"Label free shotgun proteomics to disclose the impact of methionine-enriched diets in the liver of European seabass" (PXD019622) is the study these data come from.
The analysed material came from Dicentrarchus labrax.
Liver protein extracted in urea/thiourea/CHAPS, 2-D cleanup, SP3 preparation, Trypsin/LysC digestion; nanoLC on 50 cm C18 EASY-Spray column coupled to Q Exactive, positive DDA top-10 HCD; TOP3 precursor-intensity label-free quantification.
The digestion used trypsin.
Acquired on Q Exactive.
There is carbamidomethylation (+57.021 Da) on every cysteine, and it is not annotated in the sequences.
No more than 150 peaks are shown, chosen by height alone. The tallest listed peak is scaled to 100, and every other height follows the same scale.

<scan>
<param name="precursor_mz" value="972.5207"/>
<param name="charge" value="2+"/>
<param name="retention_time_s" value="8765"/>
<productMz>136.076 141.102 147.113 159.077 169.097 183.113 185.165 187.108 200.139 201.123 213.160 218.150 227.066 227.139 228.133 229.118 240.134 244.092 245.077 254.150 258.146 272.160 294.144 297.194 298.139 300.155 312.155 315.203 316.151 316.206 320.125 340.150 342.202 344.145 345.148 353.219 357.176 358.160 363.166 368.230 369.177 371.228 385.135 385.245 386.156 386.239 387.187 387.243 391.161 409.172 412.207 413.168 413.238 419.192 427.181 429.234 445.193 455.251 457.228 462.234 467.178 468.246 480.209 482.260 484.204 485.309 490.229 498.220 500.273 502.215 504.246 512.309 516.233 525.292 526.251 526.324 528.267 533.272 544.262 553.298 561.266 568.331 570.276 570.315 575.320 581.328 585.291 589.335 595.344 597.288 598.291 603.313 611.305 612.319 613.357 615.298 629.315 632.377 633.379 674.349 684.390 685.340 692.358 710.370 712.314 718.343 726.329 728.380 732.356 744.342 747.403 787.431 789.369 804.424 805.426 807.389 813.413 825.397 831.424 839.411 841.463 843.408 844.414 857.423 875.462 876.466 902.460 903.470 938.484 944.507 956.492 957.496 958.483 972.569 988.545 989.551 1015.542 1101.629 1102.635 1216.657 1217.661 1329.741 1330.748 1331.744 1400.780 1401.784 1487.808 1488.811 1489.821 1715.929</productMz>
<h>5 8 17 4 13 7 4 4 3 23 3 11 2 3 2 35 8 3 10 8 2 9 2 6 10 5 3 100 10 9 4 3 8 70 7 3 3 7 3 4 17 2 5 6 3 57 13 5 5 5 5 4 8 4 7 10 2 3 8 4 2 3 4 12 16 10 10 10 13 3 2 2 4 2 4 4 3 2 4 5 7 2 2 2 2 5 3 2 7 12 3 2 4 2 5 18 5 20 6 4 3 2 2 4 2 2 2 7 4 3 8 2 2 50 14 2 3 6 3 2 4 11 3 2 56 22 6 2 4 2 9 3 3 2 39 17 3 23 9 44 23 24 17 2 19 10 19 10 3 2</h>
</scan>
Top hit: VEDLSALDLLAGDFVAPAK
Chance of being right: 99%
Modified residues: none | Chemical formula: C88H142N20O29 | Precursor error: +0.9 ppm | Intensity explained: 77% | Backbone bonds with an ion: 17 of 18 | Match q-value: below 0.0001 | Observed mass: 1943.027 Da
Assignments:
ion	m/z
y1	147.113
y2	218.150
y3	315.203
y4	386.239
y5	485.309
y6	632.377
y7	747.403
y8	804.424
y9	875.462
y10	988.545
y11	1101.629
y12	1216.657
y13	1329.741
y14	1400.780
y15	1487.808
y17	1715.929
b2	229.118
b3	344.145
b4	457.228
b5	544.262
b6	615.298
b7	728.380
b8	843.408
b9	956.492
y2-H2O	200.139
y3-H2O	297.194
y4-H2O	368.230
b5-H2O	526.251
b6-H2O	597.288
b7-H2O	710.370
b8-H2O	825.397
b9-H2O	938.484
a2	201.123
a3	316.151
a4	429.234
internal-AP-CO	141.102
internal-SA	159.077
internal-AP	169.097
internal-ED-H2O	227.066
internal-APA	240.134
internal-AGD	244.092
internal-ED	245.077
internal-LSA-H2O	254.150
internal-LSA	272.160
internal-ALD	300.155
internal-GDF	320.125
internal-EDL-H2O	340.150
internal-LDL	342.202
internal-LAGD	357.176
internal-EDL	358.160
internal-LSAL	385.245
internal-DLSA	387.187
internal-AGDF	391.161
internal-ALDL	413.238
internal-GDFV	419.192
internal-EDLS	445.193
y3 isotope	316.206
b3 isotope	345.148
y4 isotope	387.243
b6-H2O isotope	598.291
y6 isotope	633.379
y8 isotope	805.426
b8 isotope	844.414
y9 isotope	876.466
b9 isotope	957.496
y10 isotope	989.551
y11 isotope	1102.635
y12 isotope	1217.661
y13 isotope	1330.748
y13 2nd isotope	1331.744
y14 isotope	1401.784
y15 isotope	1488.811
y15 2nd isotope	1489.821